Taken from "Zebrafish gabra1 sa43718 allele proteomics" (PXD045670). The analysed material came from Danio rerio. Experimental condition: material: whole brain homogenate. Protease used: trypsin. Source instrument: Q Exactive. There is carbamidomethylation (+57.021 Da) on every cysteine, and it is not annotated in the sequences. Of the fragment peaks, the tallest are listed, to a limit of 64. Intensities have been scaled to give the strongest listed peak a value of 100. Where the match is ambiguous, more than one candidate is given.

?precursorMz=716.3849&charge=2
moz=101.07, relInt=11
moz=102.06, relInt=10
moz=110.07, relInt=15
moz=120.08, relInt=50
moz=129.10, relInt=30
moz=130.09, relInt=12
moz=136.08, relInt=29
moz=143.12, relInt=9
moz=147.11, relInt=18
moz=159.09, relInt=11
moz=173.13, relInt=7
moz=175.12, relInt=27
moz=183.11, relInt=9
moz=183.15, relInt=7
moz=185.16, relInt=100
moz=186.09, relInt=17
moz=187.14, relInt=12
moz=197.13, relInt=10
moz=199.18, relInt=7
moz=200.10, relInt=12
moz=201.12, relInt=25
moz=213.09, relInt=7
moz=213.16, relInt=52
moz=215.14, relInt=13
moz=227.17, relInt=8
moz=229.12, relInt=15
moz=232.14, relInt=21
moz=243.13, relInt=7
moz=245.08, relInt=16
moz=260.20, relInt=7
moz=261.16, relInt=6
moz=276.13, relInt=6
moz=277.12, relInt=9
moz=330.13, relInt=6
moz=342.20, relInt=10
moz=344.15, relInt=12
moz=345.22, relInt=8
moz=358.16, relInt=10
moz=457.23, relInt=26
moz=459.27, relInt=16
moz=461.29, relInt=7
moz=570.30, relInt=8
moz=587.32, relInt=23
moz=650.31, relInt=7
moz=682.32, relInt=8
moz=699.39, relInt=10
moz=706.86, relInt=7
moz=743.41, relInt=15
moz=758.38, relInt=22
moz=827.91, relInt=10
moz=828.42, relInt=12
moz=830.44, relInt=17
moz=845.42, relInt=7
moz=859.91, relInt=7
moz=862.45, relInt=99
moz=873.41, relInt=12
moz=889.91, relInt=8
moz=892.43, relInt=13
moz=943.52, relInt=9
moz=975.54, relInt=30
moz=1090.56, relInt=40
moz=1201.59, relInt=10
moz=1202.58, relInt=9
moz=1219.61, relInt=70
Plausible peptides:
- LVEDIFQQNIGR, secure, 99%
Modified residues: none
Chemical formula: C63H102N18O20
Mass error: +2.4 ppm
Matched intensity: 64%
Bonds covered: 9 of 11
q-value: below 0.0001
Protein: Histone lysine demethylase PHF8 (phf8, P0CH95)
Position in protein: 443-454
Residues the ladder does not order: L1-V2, F6-Q7
What each peak is: y1 175.12, y2 232.14, y3 345.22, y4 459.27, y5 587.32, y7 862.45, y8 975.54, y9 1090.56, y10 1219.61, b2 213.16, b3 342.20, b4 457.23, y5-NH3 570.30, y7-NH3 845.42, y10-H2O 1201.59, y10-NH3 1202.58, b7-NH3 828.42, a2 185.16, internal-VE-CO 201.12, internal-VE 229.12, internal-ED 245.08, internal-IF 261.16, internal-FQ 276.13, internal-VED 344.15, internal-EDI 358.16, immonium Q 101.07, immonium E 102.06, immonium F 120.08